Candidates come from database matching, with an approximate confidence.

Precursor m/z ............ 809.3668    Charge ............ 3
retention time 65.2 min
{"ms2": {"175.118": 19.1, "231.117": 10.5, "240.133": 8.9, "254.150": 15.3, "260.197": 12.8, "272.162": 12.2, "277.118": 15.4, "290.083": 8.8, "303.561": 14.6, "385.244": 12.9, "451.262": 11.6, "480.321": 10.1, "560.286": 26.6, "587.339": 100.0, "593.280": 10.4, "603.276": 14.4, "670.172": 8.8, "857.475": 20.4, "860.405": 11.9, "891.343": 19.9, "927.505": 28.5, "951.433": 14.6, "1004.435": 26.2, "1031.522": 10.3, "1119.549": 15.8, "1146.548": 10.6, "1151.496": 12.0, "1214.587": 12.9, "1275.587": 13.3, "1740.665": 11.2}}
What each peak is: 260.197 y2 +LK; 587.339 y5 +PSE[Methyl]; 857.475 y8 +GNV; 1031.522 y9 +C[Propionamide]; 1146.548 y10 +D; 1275.587 y11 +E; 891.343 b8; 1004.435 b9 +I; 1151.496 b10 +F; 1740.665 b15; 385.244 y3-H2O; 277.118 internal FE; 290.083 internal DC[Propionamide]
Match: DSAQKDDMIFEDC[Propionamide]GNVPSE[Methyl]LK 0.40 or none of these 0.60
Neutral mass: 2425.079 Da

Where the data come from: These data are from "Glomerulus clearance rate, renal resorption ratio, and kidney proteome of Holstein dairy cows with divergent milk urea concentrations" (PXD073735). The biological material was derived from Bos taurus. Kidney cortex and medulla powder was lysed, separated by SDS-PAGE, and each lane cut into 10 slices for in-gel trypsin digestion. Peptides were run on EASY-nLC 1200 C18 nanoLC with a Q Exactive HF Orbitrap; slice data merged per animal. Sample conditions: strain: German Holstein; material: kidney cortex and medulla; medium: total mixed ration, 15% crude protein. Digest: trypsin. Data were collected on Q Exactive HF.